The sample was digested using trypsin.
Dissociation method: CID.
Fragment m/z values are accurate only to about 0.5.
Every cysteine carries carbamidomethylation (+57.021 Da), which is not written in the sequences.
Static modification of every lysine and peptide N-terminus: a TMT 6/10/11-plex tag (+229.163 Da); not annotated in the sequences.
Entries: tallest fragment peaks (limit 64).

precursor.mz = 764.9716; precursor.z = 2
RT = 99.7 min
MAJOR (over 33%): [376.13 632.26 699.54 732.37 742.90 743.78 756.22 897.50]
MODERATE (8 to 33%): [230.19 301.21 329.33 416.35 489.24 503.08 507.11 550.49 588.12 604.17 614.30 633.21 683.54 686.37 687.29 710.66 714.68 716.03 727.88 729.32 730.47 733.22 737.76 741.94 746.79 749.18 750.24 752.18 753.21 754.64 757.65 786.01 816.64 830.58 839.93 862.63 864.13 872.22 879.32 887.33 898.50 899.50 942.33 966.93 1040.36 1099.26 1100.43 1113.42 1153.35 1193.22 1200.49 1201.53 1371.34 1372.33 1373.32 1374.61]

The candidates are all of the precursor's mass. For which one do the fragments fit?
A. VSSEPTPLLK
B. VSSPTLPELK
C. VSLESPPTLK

VSSEPTPLLK, labeled A. Count of matched b and y ions: 14 for A, 9 for B and 9 for C.

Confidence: secure, 99%
Peak labels:
ion	m/z
y1+	376.13
y2+	489.24
y4+	699.54
y6+	897.50
y8+	1113.42
y9+	1200.49
b1+	329.33
b2+	416.35
b3+	503.08
b4+	632.26
b5+	729.32
b8+	1040.36
b4-H2O+	614.30
a1+	301.21
a4+	604.17
precursor-H2O++	756.22
b4+ M+1	633.21
y6+ M+1	898.50
y9+ M+1	1201.53